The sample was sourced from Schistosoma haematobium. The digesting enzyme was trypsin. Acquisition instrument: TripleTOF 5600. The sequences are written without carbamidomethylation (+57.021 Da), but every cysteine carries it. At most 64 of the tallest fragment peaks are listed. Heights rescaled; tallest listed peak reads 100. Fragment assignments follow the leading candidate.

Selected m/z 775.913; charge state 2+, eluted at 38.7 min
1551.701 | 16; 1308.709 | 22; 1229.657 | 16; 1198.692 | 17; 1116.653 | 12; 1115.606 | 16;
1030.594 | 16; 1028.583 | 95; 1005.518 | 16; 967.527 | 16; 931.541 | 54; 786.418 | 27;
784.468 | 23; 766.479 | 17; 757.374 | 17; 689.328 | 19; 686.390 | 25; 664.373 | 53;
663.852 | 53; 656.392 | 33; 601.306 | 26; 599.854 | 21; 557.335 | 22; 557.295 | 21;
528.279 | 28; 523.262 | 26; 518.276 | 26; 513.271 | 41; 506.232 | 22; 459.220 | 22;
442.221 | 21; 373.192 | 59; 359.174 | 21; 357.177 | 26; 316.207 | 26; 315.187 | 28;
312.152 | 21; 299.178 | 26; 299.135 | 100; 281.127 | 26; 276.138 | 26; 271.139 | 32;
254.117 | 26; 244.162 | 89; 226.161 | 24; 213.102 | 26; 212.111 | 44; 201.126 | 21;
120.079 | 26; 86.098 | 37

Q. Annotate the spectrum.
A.
  244.162 y2 +PK
  557.335 y5 +EIA
  656.392 y6 +V
  784.468 y7 +Q
  931.541 y8 +F
  1028.583 y9 +P
  1115.606 y10 +S
  1229.657 y11 +N
  663.852 y12^2 +P
  1308.709 y12-H2O
  506.232 b5-NH3
  281.127 int(PNS-H2O)
  299.135 int(PNS)
  357.177 int(QVE)
  86.098 imm. L/I
  120.079 imm. F

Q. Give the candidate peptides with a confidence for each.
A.
* (pyro)-QIPNSPFQVEIAPK 99%

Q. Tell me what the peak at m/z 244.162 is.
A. m/z 244.162 = y2; the last 2 residues (PK), charge 1+.

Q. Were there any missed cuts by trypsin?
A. No missed cleavages.

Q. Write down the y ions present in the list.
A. y2, y5, y6, y7, y8, y9, y10, y11 and y12.